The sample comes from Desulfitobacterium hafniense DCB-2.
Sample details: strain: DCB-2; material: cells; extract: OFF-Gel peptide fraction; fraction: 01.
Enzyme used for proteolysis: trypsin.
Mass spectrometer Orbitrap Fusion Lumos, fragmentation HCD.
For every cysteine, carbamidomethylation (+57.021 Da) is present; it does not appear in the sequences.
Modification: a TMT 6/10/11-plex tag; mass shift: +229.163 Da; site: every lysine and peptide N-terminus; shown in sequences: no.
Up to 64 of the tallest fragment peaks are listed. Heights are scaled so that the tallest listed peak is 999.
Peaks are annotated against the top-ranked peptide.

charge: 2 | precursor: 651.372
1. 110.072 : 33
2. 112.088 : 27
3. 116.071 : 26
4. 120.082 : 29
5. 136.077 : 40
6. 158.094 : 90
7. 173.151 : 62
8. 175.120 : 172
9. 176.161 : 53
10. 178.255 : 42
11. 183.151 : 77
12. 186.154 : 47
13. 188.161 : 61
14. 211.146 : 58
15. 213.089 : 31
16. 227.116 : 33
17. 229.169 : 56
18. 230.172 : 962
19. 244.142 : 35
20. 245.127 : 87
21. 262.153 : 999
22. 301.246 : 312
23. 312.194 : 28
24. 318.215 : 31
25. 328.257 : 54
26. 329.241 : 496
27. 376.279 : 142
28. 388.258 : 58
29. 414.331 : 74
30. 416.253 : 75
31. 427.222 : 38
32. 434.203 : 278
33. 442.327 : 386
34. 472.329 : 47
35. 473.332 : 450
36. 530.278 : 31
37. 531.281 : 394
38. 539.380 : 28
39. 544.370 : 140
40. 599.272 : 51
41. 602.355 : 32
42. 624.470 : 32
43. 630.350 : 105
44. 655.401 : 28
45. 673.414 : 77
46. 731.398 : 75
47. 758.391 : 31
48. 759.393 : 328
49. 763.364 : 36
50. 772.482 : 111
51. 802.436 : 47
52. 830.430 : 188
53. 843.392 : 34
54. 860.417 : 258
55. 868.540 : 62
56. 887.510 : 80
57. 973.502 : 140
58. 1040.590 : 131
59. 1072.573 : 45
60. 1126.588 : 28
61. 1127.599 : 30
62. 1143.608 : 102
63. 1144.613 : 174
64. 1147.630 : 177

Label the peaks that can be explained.
175.120 y1 +R | 262.153 y2 +S | 434.203 y4 +GD | 763.364 y7 +LTD | 860.417 y8 +P | 973.502 y9 +L | 329.241 b1 +V | 442.327 b2 +L | 539.380 b3 +P | 868.540 b6 +LTD | 1040.590 b8 +GD | 158.094 y1-17 | 244.142 y2-18 | 245.127 y2-17 | 843.392 y8-17 | 301.246 a1 | 414.331 a2 | 183.151 int LP-28 | 211.146 int LP | 312.194 int PLT | 427.222 int PLTD | 599.272 int PLTDGD | 112.088 imm(R-17) | 230.172 whole tag

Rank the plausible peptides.
VLPLTDGDSR
How sure: secure
Next best: none in contention

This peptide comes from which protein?
Type I-B CRISPR-associated protein Cas8b/Csh1 (Dhaf_3939, B8FSG5), residues 337 to 346.

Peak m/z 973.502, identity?
m/z 973.502 is due to y9, that is, the last 9 residues (LPLTDGDSR), charge 1+.

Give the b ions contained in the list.
b1, b2, b3, b6 and b8.

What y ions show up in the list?
y1, y2, y4, y7, y8 and y9.